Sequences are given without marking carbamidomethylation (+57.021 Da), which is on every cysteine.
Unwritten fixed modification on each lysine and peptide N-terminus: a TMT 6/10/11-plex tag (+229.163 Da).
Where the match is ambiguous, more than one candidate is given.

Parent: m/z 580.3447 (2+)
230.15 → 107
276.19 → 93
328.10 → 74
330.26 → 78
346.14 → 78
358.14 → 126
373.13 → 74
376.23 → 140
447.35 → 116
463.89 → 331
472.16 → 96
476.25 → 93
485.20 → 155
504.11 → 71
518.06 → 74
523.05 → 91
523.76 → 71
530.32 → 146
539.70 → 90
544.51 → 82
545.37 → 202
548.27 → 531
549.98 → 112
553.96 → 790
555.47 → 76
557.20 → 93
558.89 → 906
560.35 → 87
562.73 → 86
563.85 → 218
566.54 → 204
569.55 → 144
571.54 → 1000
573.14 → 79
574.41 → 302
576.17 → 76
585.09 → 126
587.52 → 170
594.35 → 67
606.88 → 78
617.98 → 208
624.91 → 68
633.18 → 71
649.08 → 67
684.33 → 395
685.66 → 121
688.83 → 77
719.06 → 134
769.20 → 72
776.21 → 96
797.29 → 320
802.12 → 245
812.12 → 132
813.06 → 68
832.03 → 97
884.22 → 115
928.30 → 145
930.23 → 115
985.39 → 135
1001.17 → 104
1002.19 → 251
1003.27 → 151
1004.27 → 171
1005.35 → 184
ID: QNLVIMGR
Confidence: confident
Alternative assignments: -
Mods: only the fixed ones
Calculated mass: 1158.6746 Da
Error: +0.2 ppm
Bonds covered: 7 of 7
Protein match: Dihydrofolate reductase (Dhfr, P00375)
Location: 48-55
Taxon: Mus musculus
Measured neutral mass: 1158.675 Da
Order taken from the database: none
Annotation:
358.14,b_1+
472.16,b_2+
476.25,y_4+
557.20,a_3+
571.54,precursor-H2O++
585.09,b_3+
684.33,b_4+
797.29,b_5+
802.12,y_7+
928.30,b_6+
985.39,b_7+

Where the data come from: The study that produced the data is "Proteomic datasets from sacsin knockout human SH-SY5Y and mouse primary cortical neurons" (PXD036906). organism=Mus musculus. enzyme=trypsin. Method used for fragmentation: CID. Fragment masses are of low resolution, good to about 0.5 m/z.